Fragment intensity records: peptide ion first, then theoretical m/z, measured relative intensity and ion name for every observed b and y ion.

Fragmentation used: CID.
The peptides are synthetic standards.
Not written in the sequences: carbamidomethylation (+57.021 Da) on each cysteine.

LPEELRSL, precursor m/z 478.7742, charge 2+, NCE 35
```
(211.144 3%) [b2]
(219.134 1%) [y2]
(340.187 2%) [b3]
(369.711 1%) [b6^2]
(375.235 3%) [y3]
(413.227 5%) [b7^2]
(422.232 100%) [y7^2]
(469.229 8%) [b4]
(488.319 5%) [y4]
(582.313 2%) [b5]
(617.362 6%) [y5]
(738.414 1%) [b6]
(746.404 14%) [y6]
(843.457 6%) [y7]
```

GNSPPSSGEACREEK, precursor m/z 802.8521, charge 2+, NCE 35
```
(259.104 2%) [b3]
(276.155 3%) [y2]
(405.198 1%) [y3]
(561.299 2%) [y4]
(576.751 2%) [y10^2]
(600.757 4%) [b12^2]
(625.278 4%) [y11^2]
(627.273 3%) [b7]
(665.278 20%) [b13^2]
(673.804 100%) [y12^2]
(717.320 38%) [y13^2]
(721.330 8%) [y5]
(774.341 1%) [y14^2]
(792.367 14%) [y6]
(813.337 1%) [b9]
(921.409 2%) [y7]
(978.431 11%) [y8]
(1065.463 5%) [y9]
(1152.495 4%) [y10]
(1200.506 4%) [b12]
(1249.548 14%) [y11]
(1329.549 11%) [b13]
(1346.600 5%) [y12]
(1458.591 2%) [b14]
```

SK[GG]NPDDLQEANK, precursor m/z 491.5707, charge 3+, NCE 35
```
(147.113 2%) [y1]
(261.156 12%) [y2]
(271.140 4%) [b4^2]
(295.151 24%) [y5^2]
(328.654 29%) [b5^2]
(330.177 28%) [b2]
(332.193 24%) [y3]
(351.693 21%) [y6^2]
(386.167 23%) [b6^2]
(409.206 14%) [y7^2]
(442.709 82%) [b7^2]
(444.220 37%) [b3]
(461.235 75%) [y4]
(466.720 5%) [y8^2]
(506.738 32%) [b8^2]
(515.246 17%) [y9^2]
(541.273 1%) [b4]
(571.260 26%) [b9^2]
(572.267 60%) [y10^2]
(589.294 100%) [y5]
(606.778 14%) [b10^2]
(656.300 16%) [b5]
(663.800 33%) [b11^2]
(702.378 12%) [y6]
(771.327 28%) [b6]
(817.405 18%) [y7]
(884.411 10%) [b7]
```

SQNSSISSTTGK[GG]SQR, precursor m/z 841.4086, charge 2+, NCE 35
```
(303.178 2%) [y2]
(330.141 2%) [b3]
(390.210 23%) [y3]
(417.173 4%) [b4]
(504.205 3%) [b5]
(589.810 3%) [y10^2]
(617.289 5%) [b6]
(632.347 10%) [y4]
(633.326 4%) [y11^2]
(676.842 6%) [y12^2]
(689.369 30%) [y5]
(690.323 10%) [b13^2]
(704.321 5%) [b7]
(733.863 29%) [y13^2]
(790.417 28%) [y6]
(791.353 12%) [b8]
(797.893 1%) [y14^2]
(891.464 21%) [y7]
(892.401 11%) [b9]
(978.496 37%) [y8]
(1065.528 100%) [y9]
(1178.612 17%) [y10]
(1265.644 12%) [y11]
(1292.608 16%) [b12]
(1352.676 8%) [y12]
(1379.640 3%) [b13]
(1466.719 2%) [y13]
(1507.698 3%) [b14]
```

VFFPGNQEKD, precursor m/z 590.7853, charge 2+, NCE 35
```
(247.144 37%) [b2]
(262.140 3%) [y2]
(391.182 2%) [y3]
(394.213 36%) [b3]
(467.717 76%) [y8^2]
(491.265 1%) [b4]
(519.241 2%) [y4]
(524.267 29%) [b9^2]
(541.251 5%) [y9^2]
(548.287 2%) [b5]
(633.284 3%) [y5]
(690.305 3%) [y6]
(787.358 100%) [y7]
(790.388 2%) [b7]
(919.431 5%) [b8]
(934.427 42%) [y8]
(1047.526 1%) [b9]
```

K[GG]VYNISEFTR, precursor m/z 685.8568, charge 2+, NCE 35
```
(276.167 4%) [y2]
(342.214 19%) [b2]
(423.235 12%) [y3]
(474.743 2%) [b7^2]
(505.277 21%) [b3]
(552.278 8%) [y4]
(564.788 1%) [y9^2]
(619.320 8%) [b4]
(639.310 53%) [y5]
(732.404 24%) [b5]
(752.394 16%) [y6]
(819.436 4%) [b6]
(866.437 33%) [y7]
(948.479 7%) [b7]
(1029.500 100%) [y8]
(1095.547 3%) [b8]
(1128.568 5%) [y9]
(1196.595 3%) [b9]
```

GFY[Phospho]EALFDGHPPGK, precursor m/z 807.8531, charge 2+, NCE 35
```
(301.187 13%) [y3]
(398.240 93%) [y4]
(427.711 3%) [y8^2]
(448.127 23%) [b3]
(484.253 2%) [y9^2]
(535.299 6%) [y5]
(577.169 13%) [b4]
(584.293 2%) [y11^2]
(592.320 49%) [y6]
(609.237 2%) [b10^2]
(648.207 22%) [b5]
(657.763 7%) [b11^2]
(705.808 16%) [y12^2]
(706.290 4%) [b12^2]
(707.347 55%) [y7]
(734.800 11%) [b13^2]
(761.291 39%) [b6]
(779.342 52%) [y13^2]
(854.416 83%) [y8]
(908.359 32%) [b7]
(967.500 37%) [y9]
(1023.386 42%) [b8]
(1038.537 28%) [y10]
(1080.407 6%) [b9]
(1167.579 16%) [y11]
(1217.466 100%) [b10]
(1314.519 11%) [b11]
(1410.609 2%) [y12]
(1468.593 11%) [b13]
```